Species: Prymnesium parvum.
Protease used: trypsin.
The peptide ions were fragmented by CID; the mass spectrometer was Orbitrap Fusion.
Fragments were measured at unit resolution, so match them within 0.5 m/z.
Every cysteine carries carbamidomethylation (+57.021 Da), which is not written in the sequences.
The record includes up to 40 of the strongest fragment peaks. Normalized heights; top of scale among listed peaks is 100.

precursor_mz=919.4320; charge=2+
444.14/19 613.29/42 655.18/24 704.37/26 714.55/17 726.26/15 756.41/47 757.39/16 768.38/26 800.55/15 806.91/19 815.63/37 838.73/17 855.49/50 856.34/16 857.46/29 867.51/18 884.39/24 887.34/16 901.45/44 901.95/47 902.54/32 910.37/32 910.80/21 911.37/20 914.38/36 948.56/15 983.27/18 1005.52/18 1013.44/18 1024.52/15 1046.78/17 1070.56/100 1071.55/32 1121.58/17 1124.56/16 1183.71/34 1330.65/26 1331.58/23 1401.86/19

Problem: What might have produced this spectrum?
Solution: {"M[+15.9949]AM[+15.9949]AAFLGVVTTYSGMR": 0.99}

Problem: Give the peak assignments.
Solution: 613.29 y5, 655.18 b6, 714.55 y6, 768.38 b7, 815.63 y7, 910.37 p-H2O^2+, 914.38 y8, 1005.52 b10-H2O, 1013.44 y9, 1070.56 y10, 1071.55 y10 M+1, 1124.56 b11, 1183.71 y11, 1330.65 y12, 1331.58 y12 M+1, 1401.86 y13